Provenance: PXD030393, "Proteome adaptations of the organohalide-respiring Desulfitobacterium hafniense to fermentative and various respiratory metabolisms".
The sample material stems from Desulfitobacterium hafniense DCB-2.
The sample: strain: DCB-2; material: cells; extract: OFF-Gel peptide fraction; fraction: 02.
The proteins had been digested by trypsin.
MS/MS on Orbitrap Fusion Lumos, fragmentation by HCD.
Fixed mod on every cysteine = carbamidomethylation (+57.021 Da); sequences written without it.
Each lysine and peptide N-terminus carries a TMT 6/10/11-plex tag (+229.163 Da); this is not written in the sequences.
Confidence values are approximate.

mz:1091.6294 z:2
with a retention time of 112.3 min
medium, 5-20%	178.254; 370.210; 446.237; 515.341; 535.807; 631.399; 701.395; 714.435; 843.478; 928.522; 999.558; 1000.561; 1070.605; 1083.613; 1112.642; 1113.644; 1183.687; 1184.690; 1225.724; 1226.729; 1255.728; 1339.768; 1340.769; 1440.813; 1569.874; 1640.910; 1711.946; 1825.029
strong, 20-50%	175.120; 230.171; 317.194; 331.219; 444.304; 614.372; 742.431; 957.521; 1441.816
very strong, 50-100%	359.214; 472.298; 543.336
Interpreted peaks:
175.12 y(1)
317.19 y(3)
446.24 y(4)
701.40 y(7)
928.52 y(9)
999.56 y(10)
1112.64 y(11)
1225.72 y(12)
1339.77 y(13)
1440.81 y(14)
359.21 b(1)
472.30 b(2)
543.34 b(3)
614.37 b(4)
742.43 b(5)
843.48 b(6)
957.52 b(7)
1070.61 b(8)
1183.69 b(9)
331.22 a(1)
444.30 a(2)
515.34 a(3)
714.44 a(5)
370.21 internal ALNA
230.17 tag ion
1000.56 y(10) M+1
1113.64 y(11) M+1
1184.69 b(9) M+1
1226.73 y(12) M+1
Putative peptide: EIAAQTNLLALNAAIEAAR
Confidence in the match: firm, 99%
Elemental formula: C92[13C]4H165N26[15N]O30
Precursor mass error: +5.6 ppm
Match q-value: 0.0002
Source protein: Methyl-accepting chemotaxis sensory transducer (Dhaf_0283, B8G0T2)
Species: Desulfitobacterium hafniense
Observed mass: 2181.244 Da
Order taken from the database: L11-N12, A13-I15